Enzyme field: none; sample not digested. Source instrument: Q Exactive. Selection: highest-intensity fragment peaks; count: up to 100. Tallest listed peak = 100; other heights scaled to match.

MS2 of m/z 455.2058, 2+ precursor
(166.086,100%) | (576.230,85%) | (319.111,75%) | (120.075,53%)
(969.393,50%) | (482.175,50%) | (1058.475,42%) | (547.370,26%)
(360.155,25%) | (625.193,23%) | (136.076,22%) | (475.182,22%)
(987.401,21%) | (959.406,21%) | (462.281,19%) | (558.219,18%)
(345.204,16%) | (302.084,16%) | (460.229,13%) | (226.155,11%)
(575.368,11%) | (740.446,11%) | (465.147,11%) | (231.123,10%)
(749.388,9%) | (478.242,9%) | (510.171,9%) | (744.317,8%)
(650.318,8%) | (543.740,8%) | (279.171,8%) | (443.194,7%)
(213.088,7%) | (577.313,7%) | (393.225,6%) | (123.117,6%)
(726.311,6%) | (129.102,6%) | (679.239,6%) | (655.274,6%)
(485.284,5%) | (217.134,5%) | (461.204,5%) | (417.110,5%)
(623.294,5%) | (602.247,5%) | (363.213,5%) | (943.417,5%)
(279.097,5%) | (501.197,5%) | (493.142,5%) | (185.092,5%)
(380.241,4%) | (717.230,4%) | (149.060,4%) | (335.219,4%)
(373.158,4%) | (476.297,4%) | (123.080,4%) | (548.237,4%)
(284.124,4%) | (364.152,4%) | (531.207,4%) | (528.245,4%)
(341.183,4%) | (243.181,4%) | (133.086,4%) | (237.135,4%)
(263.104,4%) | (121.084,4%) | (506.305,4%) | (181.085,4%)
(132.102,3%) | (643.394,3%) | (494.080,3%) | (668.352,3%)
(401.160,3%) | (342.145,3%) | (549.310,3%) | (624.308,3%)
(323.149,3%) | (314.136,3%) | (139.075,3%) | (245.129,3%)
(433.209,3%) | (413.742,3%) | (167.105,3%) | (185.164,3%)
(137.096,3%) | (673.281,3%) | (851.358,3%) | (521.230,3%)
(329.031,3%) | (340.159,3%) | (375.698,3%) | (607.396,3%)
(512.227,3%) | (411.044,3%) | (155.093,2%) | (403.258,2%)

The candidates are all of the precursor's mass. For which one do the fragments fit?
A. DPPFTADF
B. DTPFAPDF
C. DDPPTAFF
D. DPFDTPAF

Option D. Matched b and y ion counts: 3 for A, 4 for B, 2 for C and 7 for D.

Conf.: very high, 99%
Assigned peaks:
- y1, 166.086
- b5, 576.230
- b3, 360.155
- b4, 475.182
- b5-H2O, 558.219
- b7, 744.317
- b2, 213.088
- b7-H2O, 726.311
- b6-H2O, 655.274
- internal PFDT, 461.204
- a2, 185.092
- a5, 548.237
- internal FDT, 364.152
- b3-H2O, 342.145
- internal DTP, 314.136
- b6, 673.281